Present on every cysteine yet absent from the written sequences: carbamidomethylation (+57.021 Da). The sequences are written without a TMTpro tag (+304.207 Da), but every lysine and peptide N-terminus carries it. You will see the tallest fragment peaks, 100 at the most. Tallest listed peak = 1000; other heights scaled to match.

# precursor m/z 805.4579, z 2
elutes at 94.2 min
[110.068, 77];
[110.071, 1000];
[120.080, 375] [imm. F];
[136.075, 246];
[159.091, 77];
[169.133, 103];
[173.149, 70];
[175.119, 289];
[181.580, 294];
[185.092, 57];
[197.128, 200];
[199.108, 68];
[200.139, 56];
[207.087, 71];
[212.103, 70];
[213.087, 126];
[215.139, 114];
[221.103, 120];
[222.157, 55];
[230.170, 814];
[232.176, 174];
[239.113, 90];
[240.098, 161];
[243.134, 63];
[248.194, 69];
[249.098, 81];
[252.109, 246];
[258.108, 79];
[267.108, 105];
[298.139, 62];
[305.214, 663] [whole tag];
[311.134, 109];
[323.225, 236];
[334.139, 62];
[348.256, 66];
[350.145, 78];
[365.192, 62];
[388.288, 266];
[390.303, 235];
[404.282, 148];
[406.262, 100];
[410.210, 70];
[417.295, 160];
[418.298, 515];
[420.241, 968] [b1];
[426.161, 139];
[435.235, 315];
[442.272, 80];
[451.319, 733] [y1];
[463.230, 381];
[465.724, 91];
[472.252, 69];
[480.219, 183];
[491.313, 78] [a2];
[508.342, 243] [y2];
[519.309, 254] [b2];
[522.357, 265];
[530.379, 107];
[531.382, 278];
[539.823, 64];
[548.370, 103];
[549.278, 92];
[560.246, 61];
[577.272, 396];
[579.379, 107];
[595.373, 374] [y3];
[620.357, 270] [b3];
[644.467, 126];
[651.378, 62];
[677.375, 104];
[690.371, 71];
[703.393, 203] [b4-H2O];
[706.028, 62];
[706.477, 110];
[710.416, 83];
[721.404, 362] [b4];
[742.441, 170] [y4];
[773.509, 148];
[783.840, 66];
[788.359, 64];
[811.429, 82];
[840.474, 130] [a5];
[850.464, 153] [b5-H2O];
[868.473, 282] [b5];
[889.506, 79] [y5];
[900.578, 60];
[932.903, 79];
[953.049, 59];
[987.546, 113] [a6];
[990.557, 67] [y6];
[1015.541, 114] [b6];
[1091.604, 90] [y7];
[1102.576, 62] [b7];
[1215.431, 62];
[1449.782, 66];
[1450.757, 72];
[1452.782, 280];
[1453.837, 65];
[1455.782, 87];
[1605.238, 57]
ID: DVTTFFSGK (99%)
Formula: C62[13C]14H118N12[15N]4O21; Calculated mass: 1608.9009 Da; Matched intensity: 33%; Bonds covered: 8 of 8; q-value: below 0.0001; From protein: ADP-ribosylation factor GTPase-activating protein 1 (Arfgap1, Q9EPJ9); Position in protein: 289-297; Precursor neutral mass: 1608.901 Da; Residues whose order the peaks leave open: none

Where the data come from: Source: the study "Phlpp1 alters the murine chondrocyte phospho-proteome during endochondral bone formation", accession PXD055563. The sample was obtained from Mus musculus. Sample details: material: chondrocytes; extract: total protein (unenriched); fraction: 05. The sample was digested using trypsin. Tandem mass spectra were obtained on Orbitrap Fusion Lumos.